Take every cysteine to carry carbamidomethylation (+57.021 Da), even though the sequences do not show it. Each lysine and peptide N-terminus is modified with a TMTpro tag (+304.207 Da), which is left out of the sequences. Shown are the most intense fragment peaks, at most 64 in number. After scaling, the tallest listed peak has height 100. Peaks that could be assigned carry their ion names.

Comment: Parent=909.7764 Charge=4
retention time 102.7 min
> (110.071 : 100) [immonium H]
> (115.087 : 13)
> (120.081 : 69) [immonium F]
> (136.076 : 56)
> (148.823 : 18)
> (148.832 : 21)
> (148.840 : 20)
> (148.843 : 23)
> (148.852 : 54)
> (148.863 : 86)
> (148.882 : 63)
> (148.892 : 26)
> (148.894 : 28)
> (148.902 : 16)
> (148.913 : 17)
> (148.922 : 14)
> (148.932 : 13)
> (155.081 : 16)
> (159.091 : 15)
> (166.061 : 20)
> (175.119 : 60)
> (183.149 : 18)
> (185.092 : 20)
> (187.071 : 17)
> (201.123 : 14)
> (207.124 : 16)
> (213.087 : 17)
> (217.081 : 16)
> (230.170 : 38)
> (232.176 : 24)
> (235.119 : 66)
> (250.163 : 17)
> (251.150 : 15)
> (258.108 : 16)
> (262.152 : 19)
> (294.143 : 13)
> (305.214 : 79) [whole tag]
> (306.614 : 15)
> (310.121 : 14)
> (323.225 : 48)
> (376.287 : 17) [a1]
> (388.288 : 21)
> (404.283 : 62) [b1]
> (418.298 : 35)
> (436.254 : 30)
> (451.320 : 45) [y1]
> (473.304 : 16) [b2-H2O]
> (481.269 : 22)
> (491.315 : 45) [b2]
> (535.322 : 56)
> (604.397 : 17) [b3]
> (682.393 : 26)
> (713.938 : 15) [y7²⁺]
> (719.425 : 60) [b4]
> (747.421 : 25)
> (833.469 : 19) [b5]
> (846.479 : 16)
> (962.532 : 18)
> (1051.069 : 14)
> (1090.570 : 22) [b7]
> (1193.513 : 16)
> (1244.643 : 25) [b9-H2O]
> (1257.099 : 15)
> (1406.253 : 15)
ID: VSLDNQEATIVFQPHLITAEEIKK
ID confidence: fairly high
PTMs: only the fixed ones; Elemental formula: C146[13C]21H274N34[15N]6O48; Precursor mass error: +0.3 ppm; Intensity explained: 31%; Bonds covered: 8 of 23; Neutral mass: 3635.076 Da

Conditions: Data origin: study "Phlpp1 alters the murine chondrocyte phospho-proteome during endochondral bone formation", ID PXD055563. Taxonomy: Mus musculus. Conditions of this sample: material: chondrocytes; extract: total protein (unenriched); fraction: 08. Proteins were proteolysed with trypsin. Run on Orbitrap Fusion Lumos.